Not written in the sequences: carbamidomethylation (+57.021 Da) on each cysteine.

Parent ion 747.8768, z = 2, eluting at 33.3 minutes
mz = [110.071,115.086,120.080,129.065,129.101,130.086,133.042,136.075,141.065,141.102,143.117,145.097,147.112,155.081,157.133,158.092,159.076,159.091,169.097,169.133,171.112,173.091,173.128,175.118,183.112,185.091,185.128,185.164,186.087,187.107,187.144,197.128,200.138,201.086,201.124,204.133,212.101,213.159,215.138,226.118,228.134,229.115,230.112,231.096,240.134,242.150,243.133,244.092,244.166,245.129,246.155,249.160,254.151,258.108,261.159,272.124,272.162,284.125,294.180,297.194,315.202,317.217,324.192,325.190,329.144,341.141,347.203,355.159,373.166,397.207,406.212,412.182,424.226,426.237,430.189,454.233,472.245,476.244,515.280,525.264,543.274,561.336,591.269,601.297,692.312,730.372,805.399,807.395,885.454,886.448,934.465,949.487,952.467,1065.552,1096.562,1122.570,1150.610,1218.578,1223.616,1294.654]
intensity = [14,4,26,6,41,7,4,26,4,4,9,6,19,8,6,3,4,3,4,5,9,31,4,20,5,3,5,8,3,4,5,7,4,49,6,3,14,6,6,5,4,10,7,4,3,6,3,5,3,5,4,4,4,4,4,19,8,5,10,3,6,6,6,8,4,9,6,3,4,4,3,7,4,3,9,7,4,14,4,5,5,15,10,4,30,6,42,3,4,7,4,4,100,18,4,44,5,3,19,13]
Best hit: AEATGIFLTDETAR
Match probability: 50%
Other contenders: AEATGLFLTDETAR (50%)
Mass alone cannot separate the I and L versions.
Observed mass: 1493.739 Da
Peak assignments, assuming the first:
120.08 → immonium F
141.07 → internal-TG-H2O
143.12 → internal-GI-CO
158.09 → y1-NH3
159.08 → internal-TG
171.11 → internal-GI
173.09 → a2
175.12 → y1
187.14 → internal-LT-CO
197.13 → internal-LT-H2O
201.09 → b2
212.10 → internal-ATG-H2O
215.14 → internal-LT
230.11 → internal-ATG
231.10 → internal-ET
246.16 → y2
261.16 → internal-IF
272.12 → b3
347.20 → y3
355.16 → b4-H2O
373.17 → b4
412.18 → b5-H2O
430.19 → b5
476.24 → y4
515.28 → a6
525.26 → b6-H2O
543.27 → b6
591.27 → y5
692.31 → y6
805.40 → y7
934.47 → y8-H2O
952.47 → y8
1065.55 → y9
1122.57 → y10
1223.62 → y11
1294.65 → y12

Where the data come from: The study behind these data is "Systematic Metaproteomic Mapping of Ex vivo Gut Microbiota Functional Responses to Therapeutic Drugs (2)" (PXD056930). Recorded for this sample: organism: human gut metagenome; material: feces (ex vivo cultured gut microbiota). Protease for the digest: trypsin. The peptide ions were fragmented by HCD; the mass spectrometer was Orbitrap Exploris 480.